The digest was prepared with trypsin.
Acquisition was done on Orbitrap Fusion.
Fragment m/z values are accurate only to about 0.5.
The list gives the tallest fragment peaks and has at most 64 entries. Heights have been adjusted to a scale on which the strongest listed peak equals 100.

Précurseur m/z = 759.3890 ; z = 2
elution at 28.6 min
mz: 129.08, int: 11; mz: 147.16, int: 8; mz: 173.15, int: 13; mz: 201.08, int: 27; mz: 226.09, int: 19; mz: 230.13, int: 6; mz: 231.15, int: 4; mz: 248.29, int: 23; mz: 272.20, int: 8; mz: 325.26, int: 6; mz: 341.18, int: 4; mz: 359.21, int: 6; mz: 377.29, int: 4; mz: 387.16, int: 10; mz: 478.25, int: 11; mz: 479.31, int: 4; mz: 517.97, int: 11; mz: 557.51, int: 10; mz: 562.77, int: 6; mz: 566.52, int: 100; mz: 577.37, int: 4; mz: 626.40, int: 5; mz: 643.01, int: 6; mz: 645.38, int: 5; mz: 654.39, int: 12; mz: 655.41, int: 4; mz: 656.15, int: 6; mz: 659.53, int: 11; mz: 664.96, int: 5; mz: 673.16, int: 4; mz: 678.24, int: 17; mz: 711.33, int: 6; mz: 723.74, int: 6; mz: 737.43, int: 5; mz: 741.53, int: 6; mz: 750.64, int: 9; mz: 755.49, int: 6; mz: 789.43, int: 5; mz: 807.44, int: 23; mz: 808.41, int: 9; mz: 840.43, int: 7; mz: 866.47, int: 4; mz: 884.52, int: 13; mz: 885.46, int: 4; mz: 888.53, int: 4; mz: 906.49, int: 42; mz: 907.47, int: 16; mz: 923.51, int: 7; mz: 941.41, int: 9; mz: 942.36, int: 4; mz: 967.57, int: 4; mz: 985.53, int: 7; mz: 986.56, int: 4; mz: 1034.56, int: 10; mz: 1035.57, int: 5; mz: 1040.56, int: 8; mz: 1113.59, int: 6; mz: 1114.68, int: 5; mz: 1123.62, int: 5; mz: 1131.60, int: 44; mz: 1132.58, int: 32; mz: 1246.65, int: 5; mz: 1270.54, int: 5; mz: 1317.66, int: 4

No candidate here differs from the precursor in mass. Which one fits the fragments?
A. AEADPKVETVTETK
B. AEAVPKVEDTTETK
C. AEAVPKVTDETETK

Answer A: AEADPKVETVTETK.

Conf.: very strong
Peaks accounted for: {"y1-H2O": 129.08, "y1": 147.16, "a2": 173.15, "b2": 201.08, "y2-H2O": 230.13, "y2": 248.29, "b3": 272.20, "y3": 377.29, "b4": 387.16, "y4": 478.25, "y4 iso1": 479.31, "y9 2+": 517.97, "y10-H2O 2+": 557.51, "y10 2+": 566.52, "y5": 577.37, "y12 2+": 659.53, "y6": 678.24, "b7": 711.33, "precursor-H2O 2+": 750.64, "y7-H2O": 789.43, "y7": 807.44, "y7 iso1": 808.41, "b8": 840.43, "y8-H2O": 888.53, "y8": 906.49, "y8 iso1": 907.47, "b9-H2O": 923.51, "b9": 941.41, "b9 iso1": 942.36, "y9": 1034.56, "y9 iso1": 1035.57, "b10": 1040.56, "b11-H2O": 1123.62, "y10": 1131.60, "y10 iso1": 1132.58, "y11": 1246.65, "b12": 1270.54, "y12": 1317.66}